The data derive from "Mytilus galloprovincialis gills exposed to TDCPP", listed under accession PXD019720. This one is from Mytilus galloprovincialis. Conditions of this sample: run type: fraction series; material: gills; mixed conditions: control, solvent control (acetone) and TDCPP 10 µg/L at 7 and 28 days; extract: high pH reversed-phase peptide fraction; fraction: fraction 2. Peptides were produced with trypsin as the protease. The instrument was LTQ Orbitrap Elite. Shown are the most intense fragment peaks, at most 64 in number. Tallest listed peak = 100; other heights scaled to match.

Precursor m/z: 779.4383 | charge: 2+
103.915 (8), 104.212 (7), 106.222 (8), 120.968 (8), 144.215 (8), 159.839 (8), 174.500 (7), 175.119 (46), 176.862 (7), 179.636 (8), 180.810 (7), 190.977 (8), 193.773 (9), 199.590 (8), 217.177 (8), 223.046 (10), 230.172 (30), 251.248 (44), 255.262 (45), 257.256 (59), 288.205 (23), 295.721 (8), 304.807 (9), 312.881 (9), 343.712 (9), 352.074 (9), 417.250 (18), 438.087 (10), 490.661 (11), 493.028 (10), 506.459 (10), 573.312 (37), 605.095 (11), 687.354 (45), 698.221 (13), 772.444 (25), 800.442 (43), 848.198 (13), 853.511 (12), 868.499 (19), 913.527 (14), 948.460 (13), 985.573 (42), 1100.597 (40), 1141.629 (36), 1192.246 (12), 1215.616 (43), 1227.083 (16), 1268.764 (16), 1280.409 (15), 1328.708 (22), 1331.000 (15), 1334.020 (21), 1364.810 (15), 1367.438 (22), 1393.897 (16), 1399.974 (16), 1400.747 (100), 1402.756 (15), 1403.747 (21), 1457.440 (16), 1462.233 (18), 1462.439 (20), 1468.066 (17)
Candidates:
  (tmt)-LDDNILLDELR, very high
Molecular formula: C65[13C]4H117N16[15N]O23
Monoisotopic mass: 1556.8613 Da
Matched intensity: 36%
Cleavages seen: 9 of 10
Protein: Uncharacterized protein (MGAL_10B086313, A0A8B6H7L9)
Precursor neutral mass: 1556.862 Da
Peak assignments:
y(1): 175.119
y(2): 288.205
y(3): 417.250
y(8): 985.573
y(9): 1100.597
y(10): 1215.616
b(3): 573.312
b(4): 687.354
b(5): 800.442
b(6): 913.527
b(8): 1141.629
y(7)-H2O: 853.511
a(5): 772.444
cleaved tag: 230.172